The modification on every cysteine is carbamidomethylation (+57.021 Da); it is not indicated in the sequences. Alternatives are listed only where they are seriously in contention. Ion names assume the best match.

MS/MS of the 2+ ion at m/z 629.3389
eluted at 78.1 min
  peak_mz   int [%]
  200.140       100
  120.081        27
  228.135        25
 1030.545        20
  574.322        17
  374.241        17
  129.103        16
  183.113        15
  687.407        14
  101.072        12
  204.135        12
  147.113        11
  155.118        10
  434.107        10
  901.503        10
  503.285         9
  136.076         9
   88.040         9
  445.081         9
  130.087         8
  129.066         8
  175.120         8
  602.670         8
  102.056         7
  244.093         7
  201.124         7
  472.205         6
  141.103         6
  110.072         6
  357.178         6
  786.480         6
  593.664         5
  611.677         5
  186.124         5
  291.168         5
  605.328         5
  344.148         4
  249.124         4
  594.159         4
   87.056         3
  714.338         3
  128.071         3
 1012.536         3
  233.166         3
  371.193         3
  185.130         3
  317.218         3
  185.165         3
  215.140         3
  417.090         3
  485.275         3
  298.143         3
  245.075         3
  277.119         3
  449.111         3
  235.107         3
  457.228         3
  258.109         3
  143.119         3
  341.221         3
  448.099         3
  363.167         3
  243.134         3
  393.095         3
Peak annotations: {"y(1) +K": 147.113, "y(2) +G": 204.135, "y(3) +I": 317.218, "y(4) +G": 374.241, "y(5) +Q(+0.98)": 503.285, "y(6) +A": 574.322, "y(7) +I": 687.407, "y(8) +V": 786.480, "y(9) +D": 901.503, "y(10) +E": 1030.545, "b(2) +NI": 228.135, "b(3) +E": 357.178, "b(4) +D": 472.205, "y(1)-H2O": 129.103, "y(1)-NH3": 130.087, "y(2)-H2O": 186.124, "y(10)-H2O": 1012.536, "a(1)": 87.056, "a(2)": 200.140, "internal IA": 185.130, "internal IE-CO": 215.140, "internal IE": 243.134, "internal ED": 245.075, "internal AQ(+0.98)G": 258.109, "internal EDV": 344.148, "internal IAQ(+0.98)G": 371.193, "internal IEDV": 457.228, "imm. D": 88.040, "imm. E": 102.056}
Match: NIEDVIAQ(+0.98)GIGK, probability 99%
Mods: deamidation on Q8 | Calculated mass: 1256.6612 Da | Error: +1.6 ppm | Matched intensity: 61% | Species: Homo sapiens | Order not shown by the fragments: N1-I2

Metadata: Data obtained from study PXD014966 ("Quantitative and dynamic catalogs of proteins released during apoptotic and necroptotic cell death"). The sample was prepared from Homo sapiens. Sample conditions: time: 3 h; method: label-free. Peptides were generated by digestion with trypsin. Ions fragmented via HCD.